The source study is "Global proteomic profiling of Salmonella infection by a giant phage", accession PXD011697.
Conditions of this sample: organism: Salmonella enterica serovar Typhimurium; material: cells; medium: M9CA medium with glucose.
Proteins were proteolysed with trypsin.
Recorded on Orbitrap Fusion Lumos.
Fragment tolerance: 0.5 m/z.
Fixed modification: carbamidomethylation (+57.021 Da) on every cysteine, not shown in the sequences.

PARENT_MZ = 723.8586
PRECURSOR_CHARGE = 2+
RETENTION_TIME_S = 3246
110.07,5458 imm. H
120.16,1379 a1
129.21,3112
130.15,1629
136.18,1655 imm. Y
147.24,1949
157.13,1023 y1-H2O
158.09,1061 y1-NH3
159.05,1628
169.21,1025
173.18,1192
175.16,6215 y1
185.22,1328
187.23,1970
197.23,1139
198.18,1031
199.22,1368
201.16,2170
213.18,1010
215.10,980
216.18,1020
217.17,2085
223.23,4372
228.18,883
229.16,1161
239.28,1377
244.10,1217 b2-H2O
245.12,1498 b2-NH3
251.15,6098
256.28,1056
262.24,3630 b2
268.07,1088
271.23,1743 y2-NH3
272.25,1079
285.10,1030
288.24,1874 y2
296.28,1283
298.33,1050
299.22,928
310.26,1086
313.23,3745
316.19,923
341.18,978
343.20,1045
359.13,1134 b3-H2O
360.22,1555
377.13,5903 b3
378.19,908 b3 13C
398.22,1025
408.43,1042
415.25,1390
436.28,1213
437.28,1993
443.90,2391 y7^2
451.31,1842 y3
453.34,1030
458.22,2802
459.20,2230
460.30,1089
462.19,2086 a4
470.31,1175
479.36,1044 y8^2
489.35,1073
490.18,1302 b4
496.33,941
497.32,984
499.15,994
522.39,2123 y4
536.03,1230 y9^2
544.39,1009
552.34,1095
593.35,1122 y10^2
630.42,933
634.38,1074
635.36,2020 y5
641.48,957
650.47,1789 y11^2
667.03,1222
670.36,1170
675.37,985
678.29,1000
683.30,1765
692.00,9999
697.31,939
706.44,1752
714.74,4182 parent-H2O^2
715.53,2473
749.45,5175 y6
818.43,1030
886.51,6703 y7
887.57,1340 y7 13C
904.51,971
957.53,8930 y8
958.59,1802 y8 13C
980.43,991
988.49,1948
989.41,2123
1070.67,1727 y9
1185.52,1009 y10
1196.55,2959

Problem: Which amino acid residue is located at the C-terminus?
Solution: R, that is, arginine.

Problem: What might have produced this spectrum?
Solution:
* M(+15.99)NDIAHNLAYIR (0.99)